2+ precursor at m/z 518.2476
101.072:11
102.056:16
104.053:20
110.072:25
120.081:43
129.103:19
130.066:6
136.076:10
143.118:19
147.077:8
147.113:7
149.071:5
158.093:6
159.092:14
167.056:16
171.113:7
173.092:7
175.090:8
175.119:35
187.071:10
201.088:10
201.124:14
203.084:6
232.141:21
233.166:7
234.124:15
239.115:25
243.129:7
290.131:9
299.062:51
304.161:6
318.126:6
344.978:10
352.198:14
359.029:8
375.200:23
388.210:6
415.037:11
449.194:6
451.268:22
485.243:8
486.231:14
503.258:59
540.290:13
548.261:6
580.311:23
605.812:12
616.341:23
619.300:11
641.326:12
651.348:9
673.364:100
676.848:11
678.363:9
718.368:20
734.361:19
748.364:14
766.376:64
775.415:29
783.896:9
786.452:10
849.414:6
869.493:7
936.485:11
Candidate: WMVAVGGC(cam)R (90%)
Modified residues: carbamidomethylation on C8; Molecular formula: C44H70N14O11S2; Calculated mass: 1034.4790 Da; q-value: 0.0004; Protein: Ephrin type-B receptor 6 (EPHB6, O15197); Observed mass: 1034.481 Da; Residues whose order the peaks leave open: G6-C8
Fragment ions: 175.119 -> y1, 449.194 -> y4, 548.261 -> y5, 619.300 -> y6, 718.368 -> y7, 849.414 -> y8, 318.126 -> b2, 158.093 -> y1-NH3, 290.131 -> a2, 104.053 -> immonium M, 159.092 -> immonium W
Apparently also in the isolation window: HTLVEADIGIQAER/3 at m/z 517.94, with 239.115 -> b2, 304.161 -> y2, 352.198 -> b3, 375.200 -> y3, 451.268 -> b4, 503.258 -> y4, 580.311 -> b5, 616.341 -> y5, 651.348 -> b6, 673.364 -> y6, 766.376 -> b7, 786.452 -> y7, 936.485 -> b9

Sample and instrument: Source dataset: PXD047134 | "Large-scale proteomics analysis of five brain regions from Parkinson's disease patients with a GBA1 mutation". The biological source of the sample is Homo sapiens. Digested with trypsin. Mass spectrometer: Q Exactive HF. Fragmentation method: HCD.